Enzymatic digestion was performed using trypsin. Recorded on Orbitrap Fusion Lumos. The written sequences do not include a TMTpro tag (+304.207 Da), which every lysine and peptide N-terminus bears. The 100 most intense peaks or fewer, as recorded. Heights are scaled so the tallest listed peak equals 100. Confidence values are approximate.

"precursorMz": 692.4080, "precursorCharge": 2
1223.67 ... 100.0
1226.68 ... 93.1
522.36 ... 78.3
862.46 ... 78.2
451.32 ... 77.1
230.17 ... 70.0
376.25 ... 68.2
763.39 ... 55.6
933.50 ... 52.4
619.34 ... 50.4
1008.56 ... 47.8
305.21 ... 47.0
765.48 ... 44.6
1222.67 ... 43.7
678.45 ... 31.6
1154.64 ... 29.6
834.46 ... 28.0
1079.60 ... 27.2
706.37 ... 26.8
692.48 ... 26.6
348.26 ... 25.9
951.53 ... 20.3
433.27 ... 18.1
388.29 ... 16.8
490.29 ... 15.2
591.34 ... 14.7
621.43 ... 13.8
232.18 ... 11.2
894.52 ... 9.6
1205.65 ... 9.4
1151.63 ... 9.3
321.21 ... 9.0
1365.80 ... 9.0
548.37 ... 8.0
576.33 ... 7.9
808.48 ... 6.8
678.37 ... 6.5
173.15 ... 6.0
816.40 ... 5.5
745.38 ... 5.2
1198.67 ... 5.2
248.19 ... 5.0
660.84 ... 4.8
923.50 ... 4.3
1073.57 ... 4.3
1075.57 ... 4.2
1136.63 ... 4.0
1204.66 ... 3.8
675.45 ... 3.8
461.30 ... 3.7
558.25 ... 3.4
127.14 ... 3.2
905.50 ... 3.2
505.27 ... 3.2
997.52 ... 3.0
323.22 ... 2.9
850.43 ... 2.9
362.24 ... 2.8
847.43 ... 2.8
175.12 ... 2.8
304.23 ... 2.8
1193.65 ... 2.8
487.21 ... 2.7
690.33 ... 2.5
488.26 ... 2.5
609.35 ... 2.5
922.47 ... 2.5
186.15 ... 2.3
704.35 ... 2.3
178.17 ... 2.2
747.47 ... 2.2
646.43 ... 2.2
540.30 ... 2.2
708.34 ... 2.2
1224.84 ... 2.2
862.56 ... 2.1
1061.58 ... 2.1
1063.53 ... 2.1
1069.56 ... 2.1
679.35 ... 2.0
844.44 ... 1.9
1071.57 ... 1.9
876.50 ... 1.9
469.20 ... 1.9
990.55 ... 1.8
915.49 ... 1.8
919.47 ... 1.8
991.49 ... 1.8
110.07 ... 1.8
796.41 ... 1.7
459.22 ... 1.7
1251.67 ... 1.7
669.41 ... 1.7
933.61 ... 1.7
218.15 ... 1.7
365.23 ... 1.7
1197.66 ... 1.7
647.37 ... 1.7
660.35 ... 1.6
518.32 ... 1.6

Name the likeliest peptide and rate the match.
AGGESGVAK [0.99]

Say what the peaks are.
m/z 305.21: intact tag
m/z 348.26: a1
m/z 376.25: b1
m/z 433.27: b2
m/z 451.32: y1
m/z 490.29: b3
m/z 522.36: y2
m/z 591.34: a4
m/z 619.34: b4
m/z 621.43: y3
m/z 678.37: a5
m/z 678.45: y4
m/z 706.37: b5
m/z 745.38: b6-H2O
m/z 747.47: y5-H2O
m/z 763.39: b6
m/z 765.48: y5
m/z 834.46: a7
m/z 844.44: b7-H2O
m/z 862.46: b7
m/z 876.50: y6-H2O
m/z 894.52: y6
m/z 905.50: a8
m/z 915.49: b8-H2O
m/z 933.50: b8
m/z 990.55: y8-H2O
m/z 1008.56: y8

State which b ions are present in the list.
b1, b2, b3, b4, b5, b6, b7 and b8.